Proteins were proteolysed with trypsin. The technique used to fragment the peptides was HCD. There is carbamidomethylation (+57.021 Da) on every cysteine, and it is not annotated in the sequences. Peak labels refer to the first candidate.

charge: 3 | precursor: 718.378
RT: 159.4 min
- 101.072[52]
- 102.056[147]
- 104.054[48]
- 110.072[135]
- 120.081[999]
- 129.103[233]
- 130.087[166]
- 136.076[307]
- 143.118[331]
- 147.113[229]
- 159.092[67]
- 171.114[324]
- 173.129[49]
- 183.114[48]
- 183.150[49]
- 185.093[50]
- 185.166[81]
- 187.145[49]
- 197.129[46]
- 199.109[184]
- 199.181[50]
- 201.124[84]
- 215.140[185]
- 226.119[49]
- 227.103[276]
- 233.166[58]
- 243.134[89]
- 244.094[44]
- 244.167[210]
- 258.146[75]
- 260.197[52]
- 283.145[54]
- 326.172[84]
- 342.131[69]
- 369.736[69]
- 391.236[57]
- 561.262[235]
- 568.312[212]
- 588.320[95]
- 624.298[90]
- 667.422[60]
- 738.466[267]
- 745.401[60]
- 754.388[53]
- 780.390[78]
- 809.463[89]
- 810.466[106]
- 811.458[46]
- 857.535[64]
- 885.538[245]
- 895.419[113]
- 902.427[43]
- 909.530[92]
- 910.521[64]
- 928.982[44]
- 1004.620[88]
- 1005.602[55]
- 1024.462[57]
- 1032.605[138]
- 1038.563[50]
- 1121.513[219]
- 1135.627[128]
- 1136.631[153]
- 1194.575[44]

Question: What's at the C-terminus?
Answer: Lysine, i.e. K.

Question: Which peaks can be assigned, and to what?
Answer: {"imm F": 120.081, "b7": 738.466, "b8": 885.538, "y10++": 561.262, "y1-H2O": 129.103, "y1": 147.113, "y10": 1121.513, "y1-NH3": 130.087, "imm E": 102.056, "b9": 1032.605, "y8": 895.419, "y5": 624.298, "y7": 780.390, "y2-NH3": 258.146, "internal-PEN[Deamidated]": 342.131, "b7++": 369.736, "a8": 857.535, "b6": 667.422, "y9": 1024.462, "a1": 101.072}

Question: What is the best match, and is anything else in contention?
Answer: QRIAVVAFFPEN[Deamidated]GVSDFQK [confident, 98%]